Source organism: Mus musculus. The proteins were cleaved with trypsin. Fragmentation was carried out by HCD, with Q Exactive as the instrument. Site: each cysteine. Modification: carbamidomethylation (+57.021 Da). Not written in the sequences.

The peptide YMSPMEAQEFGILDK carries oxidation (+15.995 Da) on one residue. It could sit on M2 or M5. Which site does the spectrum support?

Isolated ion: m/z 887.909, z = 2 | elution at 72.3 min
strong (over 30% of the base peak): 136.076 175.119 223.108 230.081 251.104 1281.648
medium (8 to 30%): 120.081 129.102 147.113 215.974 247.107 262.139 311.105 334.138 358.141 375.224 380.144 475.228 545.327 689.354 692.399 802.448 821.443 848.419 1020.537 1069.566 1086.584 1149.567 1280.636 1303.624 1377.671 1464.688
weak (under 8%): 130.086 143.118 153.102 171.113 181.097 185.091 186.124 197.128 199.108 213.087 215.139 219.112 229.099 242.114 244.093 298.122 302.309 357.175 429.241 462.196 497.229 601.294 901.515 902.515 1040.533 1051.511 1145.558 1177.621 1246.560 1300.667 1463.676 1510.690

On the basis of b2 at 311.105, y11 at 1280.636 and y12 at 1377.671, the site that fits is M2, not M5. The modification is placed on M2, which gives YM(+15.99)SPMEAQEFGILDK.

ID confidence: good, 90%
Peak labels:
136.076  imm Y
129.102  y1-H2O
311.105  b2
334.138  b3-CH4SO
692.399  y6
375.224  y3
262.139  y2
1377.671  y12
120.081  imm F
1280.636  y11
1149.567  y10
821.443  y7
1020.537  y9
147.113  y1
247.107  b2-CH4SO
358.141  int(PME)
1464.688  y13
545.327  y5
130.086  y1-NH3
462.196  int(QEFG)